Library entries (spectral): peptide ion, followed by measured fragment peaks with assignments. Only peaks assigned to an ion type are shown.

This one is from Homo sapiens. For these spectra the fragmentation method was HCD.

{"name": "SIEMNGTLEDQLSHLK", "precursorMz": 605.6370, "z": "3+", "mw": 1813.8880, "msms": [[147.113,8,"y1"],[173.129,100,"a2"],[201.123,26,"b2"],[242.150,7,"internal QL"],[260.196,5,"y2"],[330.166,7,"b3"],[397.255,7,"y3"],[484.289,12,"y4"],[597.371,5,"y5"],[669.343,4,"y12-NH3++"],[677.850,5,"y12++"],[725.435,6,"y6"],[798.883,5,"y14-H2O++"],[799.385,5,"y14-NH3++"],[840.458,18,"y7"],[951.491,6,"y8-H2O"],[969.501,23,"y8"],[1082.582,19,"y9"],[1183.629,6,"y10"],[1240.662,8,"y11"],[1354.703,5,"y12"]]}
Confidence in the match: almost certain, 99%

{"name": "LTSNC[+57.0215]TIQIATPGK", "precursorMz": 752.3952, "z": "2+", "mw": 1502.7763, "msms": [[101.071,5,"Q immonium"],[129.102,13,"y1-H2O"],[130.086,5,"y1-NH3"],[133.043,5,"C(cam) immonium"],[147.113,13,"y1"],[187.144,22,"a2"],[197.128,11,"b2-H2O"],[202.082,5,"internal SN"],[204.134,18,"y2"],[215.139,11,"b2"],[242.150,6,"internal IQ"],[275.080,4,"internal NC[+57.0215]"],[283.176,5,"y3-H2O"],[284.160,5,"b3-H2O"],[301.186,100,"y3"],[362.112,4,"internal SNC[+57.0215]"],[402.234,26,"y4"],[416.215,4,"b4"],[455.260,8,"y5-H2O"],[473.271,12,"y5"],[586.357,8,"y6"],[697.390,6,"y7-NH3"],[714.414,12,"y7"],[827.502,9,"y8"],[928.544,10,"y9"],[1088.574,9,"y10"],[1289.645,7,"y12"]]}
Confidence in the match: almost certain, 99%

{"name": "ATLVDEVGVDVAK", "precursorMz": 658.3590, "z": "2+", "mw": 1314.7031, "msms": [[129.102,23,"y1-H2O"],[130.086,9,"y1-NH3"],[145.097,12,"a2"],[147.113,25,"y1"],[155.081,8,"b2-H2O"],[173.092,30,"b2"],[187.144,9,"internal TL-CO"],[197.128,9,"internal TL-H2O"],[215.139,10,"internal TL"],[218.150,14,"y2"],[245.077,8,"internal DE"],[268.165,92,"b3-H2O"],[286.177,22,"b3"],[317.218,19,"y3"],[344.145,10,"internal VDE"],[371.192,11,"internal VGVD"],[432.246,30,"y4"],[531.313,9,"y5"],[588.336,50,"y6"],[687.403,26,"y7"],[816.449,30,"y8"],[931.473,100,"y9"],[1030.540,51,"y10"],[1143.620,13,"y11"]]}
Confidence in the match: almost certain, 99%